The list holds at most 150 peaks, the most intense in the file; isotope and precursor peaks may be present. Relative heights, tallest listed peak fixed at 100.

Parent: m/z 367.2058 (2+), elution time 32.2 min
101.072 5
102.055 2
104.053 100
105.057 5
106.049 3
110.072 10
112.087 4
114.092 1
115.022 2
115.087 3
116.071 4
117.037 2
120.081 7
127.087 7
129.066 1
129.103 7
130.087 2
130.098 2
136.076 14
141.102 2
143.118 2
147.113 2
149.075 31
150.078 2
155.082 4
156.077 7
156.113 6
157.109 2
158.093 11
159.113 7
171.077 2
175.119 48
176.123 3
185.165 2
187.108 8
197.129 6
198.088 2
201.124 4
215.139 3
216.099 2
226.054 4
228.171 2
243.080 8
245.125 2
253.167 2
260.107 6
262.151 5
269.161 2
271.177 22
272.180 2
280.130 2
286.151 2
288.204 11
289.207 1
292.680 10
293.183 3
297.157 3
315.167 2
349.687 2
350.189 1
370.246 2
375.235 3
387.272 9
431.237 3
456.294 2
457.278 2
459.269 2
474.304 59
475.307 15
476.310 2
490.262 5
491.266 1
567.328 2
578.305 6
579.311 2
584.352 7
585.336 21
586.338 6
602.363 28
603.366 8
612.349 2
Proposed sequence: MAGVISR (probable, 95%)
Modified residues: none
Formula: C30H56N10O9S
Share of listed intensity explained: 59%
Backbone bonds with an ion: 5 of 6
From protein: Double-strand break repair protein (MRE11, A0A9L0RYG0)
Assigned peaks:
104.053  immonium M
474.304  y4
175.119  y1
602.363  y6
585.336  y6-17
475.307  y4 isotope
158.093  y1-17
292.680  y6-18^2+
603.366  y6 isotope
584.352  y6-18
586.338  y6-17 isotope
260.107  b3
262.151  y2
101.072  AG-28 internal
105.057  immonium M isotope
112.087  immonium R-17
201.124  IS internal
375.235  y3
293.183  y6-18^2+ isotope
176.123  y1 isotope
457.278  y4-17
456.294  y4-18
245.125  y2-17
476.310  y4 2nd isotope
157.109  y1-18
129.066  AG internal

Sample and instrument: The specimen is from Equus caballus. Conditions of this sample: material: synovial fluid; extract: ProteoMiner depleted. Cleavage enzyme: trypsin. Mass spectrometer: Q Exactive.